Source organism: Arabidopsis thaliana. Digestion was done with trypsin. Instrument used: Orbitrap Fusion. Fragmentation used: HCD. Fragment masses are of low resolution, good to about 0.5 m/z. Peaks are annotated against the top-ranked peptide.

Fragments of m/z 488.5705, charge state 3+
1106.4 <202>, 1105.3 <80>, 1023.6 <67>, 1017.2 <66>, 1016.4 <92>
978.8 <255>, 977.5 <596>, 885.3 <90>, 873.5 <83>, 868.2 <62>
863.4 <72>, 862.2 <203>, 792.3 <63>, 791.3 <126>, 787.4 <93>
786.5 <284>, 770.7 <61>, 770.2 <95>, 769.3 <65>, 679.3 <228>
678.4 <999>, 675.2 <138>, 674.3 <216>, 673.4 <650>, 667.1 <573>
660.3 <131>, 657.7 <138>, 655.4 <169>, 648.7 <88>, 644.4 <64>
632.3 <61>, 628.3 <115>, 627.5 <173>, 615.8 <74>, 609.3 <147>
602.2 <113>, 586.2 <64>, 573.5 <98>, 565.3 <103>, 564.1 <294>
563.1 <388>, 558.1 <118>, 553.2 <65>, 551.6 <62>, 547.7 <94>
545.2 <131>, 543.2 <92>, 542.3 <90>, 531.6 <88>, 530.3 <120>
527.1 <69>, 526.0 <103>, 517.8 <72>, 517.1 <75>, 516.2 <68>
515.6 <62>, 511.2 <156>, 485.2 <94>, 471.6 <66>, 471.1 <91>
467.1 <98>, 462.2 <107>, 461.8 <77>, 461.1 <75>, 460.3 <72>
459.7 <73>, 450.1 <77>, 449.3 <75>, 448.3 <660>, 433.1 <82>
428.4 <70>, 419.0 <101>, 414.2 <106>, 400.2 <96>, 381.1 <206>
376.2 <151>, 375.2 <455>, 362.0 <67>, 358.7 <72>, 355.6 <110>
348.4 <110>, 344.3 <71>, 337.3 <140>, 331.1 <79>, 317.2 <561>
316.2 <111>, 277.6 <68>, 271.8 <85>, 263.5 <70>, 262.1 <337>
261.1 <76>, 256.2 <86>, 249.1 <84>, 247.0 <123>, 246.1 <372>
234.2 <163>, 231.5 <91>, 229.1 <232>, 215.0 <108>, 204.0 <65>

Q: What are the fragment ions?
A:
- 317.2: y3 +AAR
- 448.3: y4 +M
- 563.1: y5 +D
- 678.4: y6 +D
- 791.3: y7 +I
- 977.5: y9 +DA
- 667.1: y13^2+
- 673.4: b7
- 337.3: b7^2+
- 786.5: b8 +I
- 1016.4: b10 +DD
- 660.3: y6-H2O
- 246.1: b3 or y2
- 449.3: y4 13C
- 674.3: b7 13C
- 679.3: y6 13C
- 787.4: b8 13C
- 792.3: y7 13C

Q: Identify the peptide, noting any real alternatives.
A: MGGLKDAIDDMAAR (prob. 99%)

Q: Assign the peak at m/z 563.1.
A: The signal at m/z 563.1 corresponds to y5, namely the last 5 residues (DMAAR), charge 1+.

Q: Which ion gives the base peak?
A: The signal at m/z 678.4 corresponds to y6, namely the last 6 residues (DDMAAR), charge 1+.

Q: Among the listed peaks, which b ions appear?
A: b7, b8 and b10.